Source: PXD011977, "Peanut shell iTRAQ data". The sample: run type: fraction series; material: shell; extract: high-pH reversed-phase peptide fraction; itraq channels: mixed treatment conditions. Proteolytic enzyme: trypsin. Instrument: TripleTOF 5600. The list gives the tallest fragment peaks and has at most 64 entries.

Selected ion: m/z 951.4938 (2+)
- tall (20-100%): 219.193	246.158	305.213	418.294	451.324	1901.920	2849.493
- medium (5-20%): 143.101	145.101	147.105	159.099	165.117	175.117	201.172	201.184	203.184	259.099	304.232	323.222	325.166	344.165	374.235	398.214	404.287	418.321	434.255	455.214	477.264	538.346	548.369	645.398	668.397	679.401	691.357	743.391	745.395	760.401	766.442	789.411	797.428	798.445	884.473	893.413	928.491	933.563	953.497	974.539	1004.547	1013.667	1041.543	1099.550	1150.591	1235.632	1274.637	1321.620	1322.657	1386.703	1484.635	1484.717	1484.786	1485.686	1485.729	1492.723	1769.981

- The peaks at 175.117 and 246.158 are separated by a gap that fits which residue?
  Taking the difference yields 71.041, in agreement with alanine (A), residue mass 71.037.

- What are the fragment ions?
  {"175.117": "y1 +R", "246.158": "y2 +A", "1321.620": "y12", "418.294": "b1 +[iTRAQ8plex]-I", "668.397": "b3 +YS", "797.428": "b4 +E", "928.491": "b5 +M", "1041.543": "b6 +I", "305.213": "cleaved tag"}

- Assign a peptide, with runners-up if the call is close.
  [iTRAQ8plex]-IYSEMIGNVMVDAR (prob. 0.99)

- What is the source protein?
  Pyrophosphate--fructose 6-phosphate 1-phosphotransferase subunit beta (PFP-BETA, A0A445DJS6), residues 316 to 329.

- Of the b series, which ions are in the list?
  b1, b3, b4, b5 and b6.

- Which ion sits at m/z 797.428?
  m/z 797.428 is b4: the first 4 residues (IYSE), charge 1+.

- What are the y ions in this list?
  y1, y2 and y12.